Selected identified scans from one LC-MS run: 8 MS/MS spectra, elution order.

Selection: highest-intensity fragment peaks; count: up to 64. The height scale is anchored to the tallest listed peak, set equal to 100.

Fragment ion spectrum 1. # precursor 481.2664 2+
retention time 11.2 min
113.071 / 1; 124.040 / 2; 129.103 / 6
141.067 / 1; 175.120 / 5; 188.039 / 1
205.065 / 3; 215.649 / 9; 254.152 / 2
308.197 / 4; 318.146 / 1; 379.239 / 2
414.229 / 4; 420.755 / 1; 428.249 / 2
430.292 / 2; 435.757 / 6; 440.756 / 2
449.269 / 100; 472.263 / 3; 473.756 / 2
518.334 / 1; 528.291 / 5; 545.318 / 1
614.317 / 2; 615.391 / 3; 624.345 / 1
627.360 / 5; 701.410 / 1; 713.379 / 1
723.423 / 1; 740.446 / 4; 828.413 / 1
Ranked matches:
1) GM[Oxidation]LVDRVR: very high, 99%
Chemical formula: C39H72N14O12S
Monoisotopic mass: 960.5175 Da
Backbone bonds with an ion: 5 of 7
Marked peaks: 141.067 is b2-CH4SO; 175.120 is y1; 205.065 is b2; 254.152 is b3-CH4SO; 318.146 is b3; 379.239 is y6++; 430.292 is y3; 449.269 is precursor-CH4SO++; 472.263 is precursor-H2O++; 528.291 is y4-NH3; 545.318 is y4; 624.345 is b6-CH4SO; 627.360 is y5-NH3; 740.446 is y6-NH3

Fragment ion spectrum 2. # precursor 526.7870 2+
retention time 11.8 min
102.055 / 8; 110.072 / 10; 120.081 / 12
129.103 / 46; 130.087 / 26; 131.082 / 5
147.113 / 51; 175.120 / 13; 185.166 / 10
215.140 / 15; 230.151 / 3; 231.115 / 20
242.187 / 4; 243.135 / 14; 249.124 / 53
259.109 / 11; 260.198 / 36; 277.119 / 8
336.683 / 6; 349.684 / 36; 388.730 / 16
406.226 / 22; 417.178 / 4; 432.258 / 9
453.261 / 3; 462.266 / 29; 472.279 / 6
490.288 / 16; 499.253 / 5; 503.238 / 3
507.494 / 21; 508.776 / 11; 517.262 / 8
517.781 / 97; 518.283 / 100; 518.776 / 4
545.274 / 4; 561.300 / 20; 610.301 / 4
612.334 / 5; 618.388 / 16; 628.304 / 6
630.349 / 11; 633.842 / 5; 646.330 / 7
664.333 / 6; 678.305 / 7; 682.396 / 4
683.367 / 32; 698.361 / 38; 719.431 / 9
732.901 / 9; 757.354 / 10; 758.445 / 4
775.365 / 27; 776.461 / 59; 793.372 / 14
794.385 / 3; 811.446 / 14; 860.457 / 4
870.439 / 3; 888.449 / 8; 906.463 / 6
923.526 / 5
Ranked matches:
1) EFGTKTEIK: very high, 99%
Chemical formula: C47H77N11O16
Monoisotopic mass: 1051.5550 Da
Backbone bonds with an ion: 8 of 8
Marked peaks: 102.055 is a1; 120.081 is immonium F; 129.103 is y1-H2O; 130.087 is y1-NH3; 147.113 is y1; 215.140 is internal-EI-CO; 230.151 is internal-TK; 242.187 is y2-H2O; 243.135 is internal-EI; 249.124 is a2; 259.109 is b2-H2O; 260.198 is y2; 277.119 is b2; 388.730 is y7++; 417.178 is b4-H2O; 453.261 is y8-H2O++; 462.266 is y8++; 472.279 is y4-H2O; 490.288 is y4; 517.781 is precursor-H2O++; 518.283 is precursor-H2O++ iso1; 545.274 is b5-H2O; 618.388 is y5; 664.333 is b6; 719.431 is y6; 758.445 is y7-H2O; 775.365 is b7-H2O; 776.461 is y7; 793.372 is b7; 888.449 is b8-H2O; 906.463 is b8; 923.526 is y8

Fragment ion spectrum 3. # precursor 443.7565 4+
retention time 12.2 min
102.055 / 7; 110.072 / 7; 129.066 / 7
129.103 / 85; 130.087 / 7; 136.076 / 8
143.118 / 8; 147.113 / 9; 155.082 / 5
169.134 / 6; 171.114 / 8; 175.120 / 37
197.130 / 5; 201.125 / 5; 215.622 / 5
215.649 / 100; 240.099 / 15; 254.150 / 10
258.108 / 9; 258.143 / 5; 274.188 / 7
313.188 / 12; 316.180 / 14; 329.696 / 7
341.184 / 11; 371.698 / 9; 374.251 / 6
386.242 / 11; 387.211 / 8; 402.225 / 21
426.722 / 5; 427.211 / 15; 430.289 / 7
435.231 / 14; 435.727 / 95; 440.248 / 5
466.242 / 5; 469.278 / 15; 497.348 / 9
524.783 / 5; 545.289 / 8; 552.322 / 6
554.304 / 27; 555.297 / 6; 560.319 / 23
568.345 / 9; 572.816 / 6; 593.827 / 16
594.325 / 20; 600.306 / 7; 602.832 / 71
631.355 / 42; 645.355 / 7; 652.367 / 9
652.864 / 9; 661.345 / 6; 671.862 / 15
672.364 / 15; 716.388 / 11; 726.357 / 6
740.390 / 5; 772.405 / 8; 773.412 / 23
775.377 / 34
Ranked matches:
1) KSGPVVPPDRPPDVRR: high, 90%
Chemical formula: C77H130N26O22
Monoisotopic mass: 1770.9853 Da
Backbone bonds with an ion: 5 of 15
Marked peaks: 175.120 is y1; 215.649 is y3++; 254.150 is internal-GPV; 341.184 is internal-SGPV; 402.225 is y10+++; 430.289 is y3; 466.242 is internal-PPDR; 469.278 is b5; 554.304 is y9++; 568.345 is b6; 593.827 is y10-H2O++; 594.325 is y10-NH3++; 602.832 is y10++; 652.367 is y11++; 652.864 is y11++ iso1; 671.862 is b13++; 672.364 is b13++ iso1

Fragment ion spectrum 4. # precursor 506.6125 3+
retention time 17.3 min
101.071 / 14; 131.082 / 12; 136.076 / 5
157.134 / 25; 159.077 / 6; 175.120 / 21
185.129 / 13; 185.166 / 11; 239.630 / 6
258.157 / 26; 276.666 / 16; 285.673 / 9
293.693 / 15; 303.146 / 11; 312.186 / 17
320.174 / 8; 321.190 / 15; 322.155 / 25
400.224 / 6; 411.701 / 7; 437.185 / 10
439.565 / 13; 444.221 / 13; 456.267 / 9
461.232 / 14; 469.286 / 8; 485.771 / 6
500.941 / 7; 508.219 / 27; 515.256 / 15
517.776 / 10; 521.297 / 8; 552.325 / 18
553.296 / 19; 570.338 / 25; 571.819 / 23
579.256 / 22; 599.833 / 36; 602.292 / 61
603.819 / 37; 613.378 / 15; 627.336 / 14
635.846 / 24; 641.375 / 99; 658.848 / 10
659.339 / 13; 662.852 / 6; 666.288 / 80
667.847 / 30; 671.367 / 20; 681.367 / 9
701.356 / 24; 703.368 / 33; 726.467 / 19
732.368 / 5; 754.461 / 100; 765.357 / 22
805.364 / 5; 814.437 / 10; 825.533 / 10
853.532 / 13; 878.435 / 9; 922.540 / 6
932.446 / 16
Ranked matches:
1) YRPESVAEIAARR: high, 90%
Chemical formula: C65H108N22O20
Monoisotopic mass: 1516.8110 Da
Backbone bonds with an ion: 4 of 12
Marked peaks: 136.076 is immonium Y; 175.120 is y1; 293.693 is y5++; 303.146 is b2-NH3; 320.174 is b2; 400.224 is y11+++; 456.267 is y4-NH3; 500.941 is precursor-NH3+++; 599.833 is y11++; 732.368 is b6; 932.446 is b8

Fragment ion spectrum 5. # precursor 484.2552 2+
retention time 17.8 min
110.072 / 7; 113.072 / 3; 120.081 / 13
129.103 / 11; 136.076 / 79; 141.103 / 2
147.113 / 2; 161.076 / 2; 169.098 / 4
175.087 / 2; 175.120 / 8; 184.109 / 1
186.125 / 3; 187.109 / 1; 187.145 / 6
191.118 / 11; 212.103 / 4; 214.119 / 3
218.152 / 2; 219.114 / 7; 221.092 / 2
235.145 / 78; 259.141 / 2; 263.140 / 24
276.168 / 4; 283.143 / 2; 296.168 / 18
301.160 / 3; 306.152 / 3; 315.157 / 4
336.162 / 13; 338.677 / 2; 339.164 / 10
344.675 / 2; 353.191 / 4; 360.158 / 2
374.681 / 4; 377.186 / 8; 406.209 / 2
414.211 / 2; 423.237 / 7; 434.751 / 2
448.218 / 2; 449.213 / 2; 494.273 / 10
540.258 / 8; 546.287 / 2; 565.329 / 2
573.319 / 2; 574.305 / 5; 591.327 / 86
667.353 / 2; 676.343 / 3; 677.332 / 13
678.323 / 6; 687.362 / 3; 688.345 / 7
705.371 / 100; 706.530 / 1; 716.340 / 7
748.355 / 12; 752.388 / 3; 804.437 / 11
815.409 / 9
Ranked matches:
1) YVNPAFTR: very high, 99%
Chemical formula: C45H66N12O12
Monoisotopic mass: 966.4923 Da
Backbone bonds with an ion: 7 of 7
Marked peaks: 120.081 is immonium F; 136.076 is immonium Y; 141.103 is internal-PA-CO; 169.098 is internal-PA; 175.120 is y1; 184.109 is internal-NP-CO; 186.125 is internal-VN-CO; 191.118 is internal-AF-CO; 212.103 is internal-NP; 214.119 is internal-VN; 219.114 is internal-AF; 235.145 is a2; 259.141 is y2-NH3; 263.140 is b2; 276.168 is y2; 283.143 is internal-NPA; 296.168 is y5++; 344.675 is y6-NH3++; 353.191 is y6++; 360.158 is b3-NH3; 377.186 is b3; 406.209 is y3-NH3; 423.237 is y3; 494.273 is y4; 573.319 is y5-H2O; 574.305 is y5-NH3; 591.327 is y5; 687.362 is y6-H2O; 688.345 is y6-NH3; 705.371 is y6; 804.437 is y7

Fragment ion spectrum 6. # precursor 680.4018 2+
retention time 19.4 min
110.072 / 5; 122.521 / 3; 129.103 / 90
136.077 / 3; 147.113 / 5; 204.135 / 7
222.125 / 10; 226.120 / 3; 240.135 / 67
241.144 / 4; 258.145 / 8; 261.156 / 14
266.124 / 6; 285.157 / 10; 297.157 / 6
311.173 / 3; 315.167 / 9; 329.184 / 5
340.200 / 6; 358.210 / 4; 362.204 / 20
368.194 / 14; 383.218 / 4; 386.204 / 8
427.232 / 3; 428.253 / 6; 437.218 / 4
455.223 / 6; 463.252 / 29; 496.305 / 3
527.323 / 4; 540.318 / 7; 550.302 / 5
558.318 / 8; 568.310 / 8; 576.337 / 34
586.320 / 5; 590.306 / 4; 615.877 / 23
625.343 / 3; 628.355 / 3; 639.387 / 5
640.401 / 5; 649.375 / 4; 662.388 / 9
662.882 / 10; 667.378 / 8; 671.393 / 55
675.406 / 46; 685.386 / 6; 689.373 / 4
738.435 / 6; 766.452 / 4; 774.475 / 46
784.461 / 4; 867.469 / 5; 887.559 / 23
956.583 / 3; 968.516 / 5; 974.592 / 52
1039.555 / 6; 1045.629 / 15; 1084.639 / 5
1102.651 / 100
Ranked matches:
1) EKGASLVVLTTGGK: very high, 99%
Chemical formula: C59H106N16O20
Monoisotopic mass: 1358.7769 Da
Backbone bonds with an ion: 13 of 13
Marked peaks: 129.103 is y1-H2O; 147.113 is y1; 204.135 is y2; 240.135 is b2-H2O; 258.145 is b2; 261.156 is y3; 297.157 is b3-H2O; 315.167 is b3; 329.184 is internal-GASL; 358.210 is a4; 362.204 is y4; 368.194 is b4-H2O; 386.204 is b4; 455.223 is b5-H2O; 463.252 is y5; 568.310 is b6-H2O; 576.337 is y6; 586.320 is b6; 615.877 is y13++; 667.378 is b7-H2O; 671.393 is precursor-H2O++; 675.406 is y7; 685.386 is b7; 766.452 is b8-H2O; 774.475 is y8; 784.461 is b8; 887.559 is y9; 956.583 is y10-H2O; 974.592 is y10; 1045.629 is y11; 1084.639 is y12-H2O; 1102.651 is y12

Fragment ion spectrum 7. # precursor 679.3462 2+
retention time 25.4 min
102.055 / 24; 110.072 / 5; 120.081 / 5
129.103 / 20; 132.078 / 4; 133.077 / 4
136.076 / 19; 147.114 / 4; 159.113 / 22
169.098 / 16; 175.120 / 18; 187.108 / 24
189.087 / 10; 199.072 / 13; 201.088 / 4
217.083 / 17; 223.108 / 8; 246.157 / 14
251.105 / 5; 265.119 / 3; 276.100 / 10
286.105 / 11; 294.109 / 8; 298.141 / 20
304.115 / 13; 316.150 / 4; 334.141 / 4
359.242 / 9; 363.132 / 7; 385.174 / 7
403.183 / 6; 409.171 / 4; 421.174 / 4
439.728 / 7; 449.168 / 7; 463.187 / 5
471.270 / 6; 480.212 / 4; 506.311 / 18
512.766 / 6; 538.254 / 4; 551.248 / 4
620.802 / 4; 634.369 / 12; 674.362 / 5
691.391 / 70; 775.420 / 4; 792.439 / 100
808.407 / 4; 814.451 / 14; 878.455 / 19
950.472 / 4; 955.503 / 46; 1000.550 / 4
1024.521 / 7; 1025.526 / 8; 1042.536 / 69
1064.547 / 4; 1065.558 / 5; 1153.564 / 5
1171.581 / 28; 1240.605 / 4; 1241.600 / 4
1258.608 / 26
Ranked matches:
1) VSESYTGQFLAR: very high, 99%
Chemical formula: C60H92N16O20
Monoisotopic mass: 1356.6674 Da
Backbone bonds with an ion: 11 of 11
Marked peaks: 102.055 is immonium E; 120.081 is immonium F; 136.076 is immonium Y; 159.113 is a2; 169.098 is b2-H2O; 175.120 is y1; 187.108 is b2; 189.087 is internal-SE-CO; 199.072 is internal-SE-H2O; 217.083 is internal-SE; 223.108 is internal-SY-CO; 246.157 is y2; 251.105 is internal-SY; 265.119 is internal-YT; 286.105 is internal-SES-H2O; 298.141 is b3-H2O; 304.115 is internal-SES; 316.150 is b3; 359.242 is y3; 385.174 is b4-H2O; 403.183 is b4; 409.171 is internal-SYTG; 506.311 is y4; 512.766 is y9-H2O++; 620.802 is y11-H2O++; 634.369 is y5; 674.362 is y6-NH3; 691.391 is y6; 792.439 is y7; 955.503 is y8; 1024.521 is y9-H2O; 1025.526 is y9-H2O iso1; 1042.536 is y9; 1153.564 is y10-H2O; 1171.581 is y10; 1240.605 is y11-H2O; 1241.600 is y11-H2O iso1; 1258.608 is y11

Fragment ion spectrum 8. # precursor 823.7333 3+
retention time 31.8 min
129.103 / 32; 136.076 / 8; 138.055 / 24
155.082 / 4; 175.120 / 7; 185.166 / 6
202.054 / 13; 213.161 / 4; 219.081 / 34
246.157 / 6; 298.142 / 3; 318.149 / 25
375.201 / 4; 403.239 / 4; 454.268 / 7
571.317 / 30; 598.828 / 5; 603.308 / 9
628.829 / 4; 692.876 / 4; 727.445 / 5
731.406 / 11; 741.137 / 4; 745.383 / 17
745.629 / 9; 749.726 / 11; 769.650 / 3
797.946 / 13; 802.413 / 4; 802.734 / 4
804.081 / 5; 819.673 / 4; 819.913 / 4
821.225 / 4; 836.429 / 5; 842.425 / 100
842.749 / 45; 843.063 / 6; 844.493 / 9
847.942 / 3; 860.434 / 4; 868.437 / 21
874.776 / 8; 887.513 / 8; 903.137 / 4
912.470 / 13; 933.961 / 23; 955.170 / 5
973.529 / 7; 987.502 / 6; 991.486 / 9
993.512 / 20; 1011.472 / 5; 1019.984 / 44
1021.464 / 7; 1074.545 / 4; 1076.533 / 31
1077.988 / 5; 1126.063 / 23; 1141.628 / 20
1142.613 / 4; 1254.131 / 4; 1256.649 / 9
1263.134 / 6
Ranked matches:
1) AM[Oxidation]VIGDMPFMSYHISREEALR: high, 90%
Chemical formula: C107H169N29O32S3
Monoisotopic mass: 2468.1651 Da
Backbone bonds with an ion: 8 of 20
Marked peaks: 136.076 is immonium Y; 155.082 is b2-CH4SO; 175.120 is y1; 219.081 is b2; 318.149 is b3; 628.829 is y10-NH3++; 819.913 is y13++; 868.437 is y14++; 933.961 is y15++; 991.486 is y16++; 1011.472 is y17-NH3++; 1019.984 is y17++; 1076.533 is y18++; 1126.063 is y19++; 1256.649 is y10-NH3

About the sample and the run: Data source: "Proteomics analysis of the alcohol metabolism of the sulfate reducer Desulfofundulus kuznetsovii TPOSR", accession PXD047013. Biological source: Desulfofundulus sp. TPOSR. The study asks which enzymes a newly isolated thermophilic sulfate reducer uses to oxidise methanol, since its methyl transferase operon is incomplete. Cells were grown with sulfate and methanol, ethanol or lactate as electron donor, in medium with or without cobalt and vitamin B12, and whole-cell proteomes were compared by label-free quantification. The sample: strain: TPOSR (DSM 110707); genome: GCF_011393055.1; material: cells; treatment: lactate (20 mM) as electron donor; time: mid-exponential phase. Proteins were subjected to digestion with trypsin. The peptide ions were fragmented by HCD; the mass spectrometer was Orbitrap Exploris 480.